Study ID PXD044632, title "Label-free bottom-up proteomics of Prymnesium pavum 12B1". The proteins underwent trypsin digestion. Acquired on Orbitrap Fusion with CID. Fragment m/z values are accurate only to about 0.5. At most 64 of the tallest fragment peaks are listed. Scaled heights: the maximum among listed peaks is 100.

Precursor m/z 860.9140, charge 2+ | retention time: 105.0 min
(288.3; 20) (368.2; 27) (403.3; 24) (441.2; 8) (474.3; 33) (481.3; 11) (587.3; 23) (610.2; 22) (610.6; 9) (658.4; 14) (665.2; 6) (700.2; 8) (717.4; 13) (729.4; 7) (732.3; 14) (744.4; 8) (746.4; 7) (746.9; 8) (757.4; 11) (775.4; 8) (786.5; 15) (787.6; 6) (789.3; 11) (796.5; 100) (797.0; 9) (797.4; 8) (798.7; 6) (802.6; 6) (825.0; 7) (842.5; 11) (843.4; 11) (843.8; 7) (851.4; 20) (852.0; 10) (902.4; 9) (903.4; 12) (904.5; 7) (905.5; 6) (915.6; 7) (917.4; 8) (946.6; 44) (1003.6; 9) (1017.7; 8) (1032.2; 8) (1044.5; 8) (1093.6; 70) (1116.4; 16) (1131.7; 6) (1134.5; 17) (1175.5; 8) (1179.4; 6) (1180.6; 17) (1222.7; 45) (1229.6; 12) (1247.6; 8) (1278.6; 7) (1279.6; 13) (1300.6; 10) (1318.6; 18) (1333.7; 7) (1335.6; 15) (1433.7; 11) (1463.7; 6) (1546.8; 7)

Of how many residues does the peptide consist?
14 residues.

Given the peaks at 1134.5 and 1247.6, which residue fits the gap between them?
Gap: 113.1 | Match: leucine or isoleucine (L/I) | Residue mass: 113.1

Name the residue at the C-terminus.
It is arginine (R).

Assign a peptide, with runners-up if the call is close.
* EQQLEFC(cam)QALADLR | very high

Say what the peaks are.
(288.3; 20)[y2] (368.2; 27)[b3-H2O] (403.3; 24)[y3] (441.2; 8)[?] (474.3; 33)[y4] (481.3; 11)[b4-H2O] (587.3; 23)[y5] (610.2; 22)[b5-H2O] (610.6; 9)[?] (658.4; 14)[y6] (665.2; 6)[?] (700.2; 8)[?] (717.4; 13)[?] (729.4; 7)[?] (732.3; 14)[y12²⁺] (744.4; 8)[?] (746.4; 7)[?] (746.9; 8)[?] (757.4; 11)[b6-H2O] (775.4; 8)[b6] (786.5; 15)[y7] (787.6; 6)[y7+i] (789.3; 11)[?] (796.5; 100)[y13²⁺] (797.0; 9)[?] (797.4; 8)[?] (798.7; 6)[?] (802.6; 6)[?] (825.0; 7)[?] (842.5; 11)[?] (843.4; 11)[?] (843.8; 7)[?] (851.4; 20)[?] (852.0; 10)[p-H2O²⁺] (902.4; 9)[?] (903.4; 12)[?] (904.5; 7)[?] (905.5; 6)[?] (915.6; 7)[?] (917.4; 8)[b7-H2O] (946.6; 44)[y8] (1003.6; 9)[?] (1017.7; 8)[?] (1032.2; 8)[?] (1044.5; 8)[?] (1093.6; 70)[y9] (1116.4; 16)[b9-H2O] (1131.7; 6)[?] (1134.5; 17)[b9] (1175.5; 8)[?] (1179.4; 6)[?] (1180.6; 17)[?] (1222.7; 45)[y10] (1229.6; 12)[b10-H2O] (1247.6; 8)[b10] (1278.6; 7)[?] (1279.6; 13)[?] (1300.6; 10)[b11-H2O] (1318.6; 18)[b11] (1333.7; 7)[?] (1335.6; 15)[y11] (1433.7; 11)[b12] (1463.7; 6)[y12] (1546.8; 7)[b13]

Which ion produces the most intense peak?
The identity of the m/z 796.5 peak is y13²⁺: the last 13 residues (QQLEFCQALADLR), charge 2+.